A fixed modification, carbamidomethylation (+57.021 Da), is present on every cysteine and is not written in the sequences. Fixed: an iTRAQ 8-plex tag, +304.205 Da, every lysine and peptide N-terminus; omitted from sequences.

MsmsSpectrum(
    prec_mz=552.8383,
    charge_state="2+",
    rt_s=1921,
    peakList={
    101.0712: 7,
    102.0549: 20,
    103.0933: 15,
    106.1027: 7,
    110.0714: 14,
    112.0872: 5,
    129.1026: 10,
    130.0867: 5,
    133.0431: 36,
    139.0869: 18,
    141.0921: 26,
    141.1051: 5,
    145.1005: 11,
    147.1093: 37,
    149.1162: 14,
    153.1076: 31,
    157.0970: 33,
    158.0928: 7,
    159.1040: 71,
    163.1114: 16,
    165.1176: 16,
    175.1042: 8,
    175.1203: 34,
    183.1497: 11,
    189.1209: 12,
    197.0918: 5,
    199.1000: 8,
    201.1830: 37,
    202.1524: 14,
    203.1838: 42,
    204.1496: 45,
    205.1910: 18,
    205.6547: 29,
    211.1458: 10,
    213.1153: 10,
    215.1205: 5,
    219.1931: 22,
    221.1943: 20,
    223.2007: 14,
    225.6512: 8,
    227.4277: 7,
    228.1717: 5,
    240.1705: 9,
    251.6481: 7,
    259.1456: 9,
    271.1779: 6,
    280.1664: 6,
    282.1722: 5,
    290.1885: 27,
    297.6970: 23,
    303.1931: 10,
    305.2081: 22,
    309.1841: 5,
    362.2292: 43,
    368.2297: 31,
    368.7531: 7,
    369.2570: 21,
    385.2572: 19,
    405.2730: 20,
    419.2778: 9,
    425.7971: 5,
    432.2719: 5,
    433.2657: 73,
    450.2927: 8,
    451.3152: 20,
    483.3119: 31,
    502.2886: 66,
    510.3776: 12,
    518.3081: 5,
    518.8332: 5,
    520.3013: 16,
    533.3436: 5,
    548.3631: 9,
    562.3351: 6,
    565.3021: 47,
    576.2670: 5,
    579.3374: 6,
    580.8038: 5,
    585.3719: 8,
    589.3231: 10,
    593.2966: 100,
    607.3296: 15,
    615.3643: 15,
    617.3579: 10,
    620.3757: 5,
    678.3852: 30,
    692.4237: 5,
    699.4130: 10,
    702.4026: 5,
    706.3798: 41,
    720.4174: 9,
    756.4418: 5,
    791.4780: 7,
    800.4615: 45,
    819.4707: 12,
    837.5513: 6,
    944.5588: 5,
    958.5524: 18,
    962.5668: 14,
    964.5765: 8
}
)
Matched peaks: [(502.2886, "b2-H2O"), (175.1203, "y1"), (368.2297, "y3-NH3"), (385.2572, "y3"), (520.3013, "b2"), (607.3296, "b3"), (589.3231, "b3-H2O"), (699.4130, "y6"), (720.4174, "b4"), (585.3719, "y5"), (158.0928, "y1-NH3"), (271.1779, "y2-NH3"), (579.3374, "a3"), (692.4237, "a4"), (112.0872, "R-NH3 immonium"), (702.4026, "b4-H2O")]
What it could be:
* TNSLPLR	95%
Modified residues: only the fixed ones; Formula: C41[13C]7H85N14[15N]O14; Precursor error: +1.3 ppm; Backbone bonds with an ion: 5 of 6

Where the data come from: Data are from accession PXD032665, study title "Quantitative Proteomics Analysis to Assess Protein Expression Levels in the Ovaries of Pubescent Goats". The sample under study is from Capra hircus. Recorded for this sample: strain: Anhui white goat; material: ovary; itraq mix: prepubertal and pubertal ovaries. Proteins were digested with trypsin. The measurements were made on Q Exactive HF.